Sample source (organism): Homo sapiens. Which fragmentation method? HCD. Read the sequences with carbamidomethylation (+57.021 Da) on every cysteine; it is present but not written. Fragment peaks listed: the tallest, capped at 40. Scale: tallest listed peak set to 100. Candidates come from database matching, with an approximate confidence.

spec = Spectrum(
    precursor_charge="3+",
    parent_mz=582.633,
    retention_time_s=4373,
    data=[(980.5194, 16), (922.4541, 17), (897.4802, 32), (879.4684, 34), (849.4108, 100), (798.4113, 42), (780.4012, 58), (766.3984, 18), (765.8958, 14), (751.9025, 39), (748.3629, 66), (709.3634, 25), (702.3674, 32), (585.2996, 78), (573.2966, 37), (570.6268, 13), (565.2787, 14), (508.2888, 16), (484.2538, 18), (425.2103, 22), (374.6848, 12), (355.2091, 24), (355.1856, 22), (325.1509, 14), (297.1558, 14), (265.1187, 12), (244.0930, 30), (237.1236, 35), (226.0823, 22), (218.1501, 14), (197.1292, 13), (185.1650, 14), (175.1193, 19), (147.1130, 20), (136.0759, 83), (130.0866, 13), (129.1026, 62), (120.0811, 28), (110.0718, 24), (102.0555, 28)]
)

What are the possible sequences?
{"ENVIRDAVTYTEHAK": "99%"}

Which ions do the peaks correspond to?
  102.0555 a1
  110.0718 H immonium
  129.1026 y1-H2O
  130.0866 y1-NH3
  136.0759 Y immonium
  147.1130 y1
  218.1501 y2
  226.0823 b2-H2O
  237.1236 int TY-CO
  244.0930 b2
  265.1187 int TY
  325.1509 b3-H2O
  355.1856 b6-H2O^2
  355.2091 y3
  374.6848 y6^2
  425.2103 y7^2
  484.2538 y4
  585.2996 y5
  702.3674 y12^2
  709.3634 b6-H2O
  748.3629 y6
  751.9025 y13^2
  780.4012 b7-H2O
  798.4113 b7
  849.4108 y7
  879.4684 b8-H2O
  897.4802 b8
  980.5194 b9-H2O

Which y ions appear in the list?
y1, y2, y3, y4, y5, y6, y7, y12 and y13.

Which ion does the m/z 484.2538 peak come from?
For m/z 484.2538, the assignment is y4: the last 4 residues (EHAK), charge 1+.